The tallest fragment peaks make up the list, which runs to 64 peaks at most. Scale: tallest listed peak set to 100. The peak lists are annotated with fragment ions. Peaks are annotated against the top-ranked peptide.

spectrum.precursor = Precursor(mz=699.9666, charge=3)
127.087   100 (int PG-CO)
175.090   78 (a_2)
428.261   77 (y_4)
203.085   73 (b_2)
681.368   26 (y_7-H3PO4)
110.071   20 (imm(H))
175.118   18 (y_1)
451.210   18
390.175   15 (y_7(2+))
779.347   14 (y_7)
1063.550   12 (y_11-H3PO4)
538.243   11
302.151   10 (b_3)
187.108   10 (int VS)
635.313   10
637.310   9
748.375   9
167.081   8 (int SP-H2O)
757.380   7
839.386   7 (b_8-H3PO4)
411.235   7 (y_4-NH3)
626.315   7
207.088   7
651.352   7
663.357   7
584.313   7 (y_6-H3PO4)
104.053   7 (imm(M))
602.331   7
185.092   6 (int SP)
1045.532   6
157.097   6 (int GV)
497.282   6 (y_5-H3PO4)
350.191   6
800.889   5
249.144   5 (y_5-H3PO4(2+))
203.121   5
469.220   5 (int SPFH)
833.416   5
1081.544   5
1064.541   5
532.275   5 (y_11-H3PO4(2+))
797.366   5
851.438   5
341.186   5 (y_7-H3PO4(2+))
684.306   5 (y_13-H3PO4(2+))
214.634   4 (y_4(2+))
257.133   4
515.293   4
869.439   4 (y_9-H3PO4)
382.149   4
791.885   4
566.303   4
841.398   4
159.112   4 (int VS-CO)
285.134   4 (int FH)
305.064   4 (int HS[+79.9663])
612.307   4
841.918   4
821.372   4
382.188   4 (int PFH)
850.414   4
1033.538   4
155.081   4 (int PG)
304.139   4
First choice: AMVSPFHS[+79.9663]PPSTPSS[+79.9663]PGVR (confidence 60%) / AMVSPFHS[+79.9663]PPSTPS[+79.9663]SPGVR (confidence 30%)
Positional isomers that this scan does not fully resolve.
Observed mass: 2096.878 Da

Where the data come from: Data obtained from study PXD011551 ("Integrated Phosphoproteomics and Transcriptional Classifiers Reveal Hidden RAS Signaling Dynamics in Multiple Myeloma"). Biological source: Homo sapiens. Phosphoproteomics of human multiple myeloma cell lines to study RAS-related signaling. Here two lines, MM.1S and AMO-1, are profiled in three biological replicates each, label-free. Proteins were subjected to digestion with trypsin. Which instrument and fragmentation? Q Exactive Plus and HCD.